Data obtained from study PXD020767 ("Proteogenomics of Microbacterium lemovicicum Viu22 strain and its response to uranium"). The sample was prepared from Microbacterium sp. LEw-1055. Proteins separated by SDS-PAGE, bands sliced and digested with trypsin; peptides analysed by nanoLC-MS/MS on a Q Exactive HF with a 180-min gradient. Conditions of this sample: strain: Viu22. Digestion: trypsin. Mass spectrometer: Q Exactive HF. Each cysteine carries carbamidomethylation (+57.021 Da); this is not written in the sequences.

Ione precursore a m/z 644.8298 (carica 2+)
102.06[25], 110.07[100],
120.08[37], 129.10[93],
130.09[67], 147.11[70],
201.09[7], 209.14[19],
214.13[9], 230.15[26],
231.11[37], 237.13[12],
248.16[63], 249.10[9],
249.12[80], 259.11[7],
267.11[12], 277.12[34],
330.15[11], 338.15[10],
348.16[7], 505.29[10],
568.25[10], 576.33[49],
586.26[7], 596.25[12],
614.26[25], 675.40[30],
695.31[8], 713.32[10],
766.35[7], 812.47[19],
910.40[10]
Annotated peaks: {"y1": 147.11, "y2": 248.16, "y5": 505.29, "y6": 576.33, "y7": 675.40, "y8": 812.47, "b2": 277.12, "b3": 348.16, "b5": 614.26, "b6": 713.32, "y1-H2O": 129.10, "y1-NH3": 130.09, "y2-H2O": 230.15, "b2-H2O": 259.11, "b3-H2O": 330.15, "b5-H2O": 596.25, "b6-H2O": 695.31, "b7-H2O": 766.35, "b9-H2O": 910.40, "a1": 102.06, "a2": 249.12, "a5": 586.26, "int. AE": 201.09, "int. HV-CO": 209.14, "int. HV": 237.13, "int. EH-H2O": 249.10, "int. EH": 267.11, "int. AEH": 338.15, "Imm-H": 110.07, "Imm-F": 120.08}
Matches:
  EFAEHVAGSLTK	confident
Precursor mass error: -0.7 ppm
Matched intensity: 94%
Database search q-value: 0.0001
Measured neutral mass: 1287.645 Da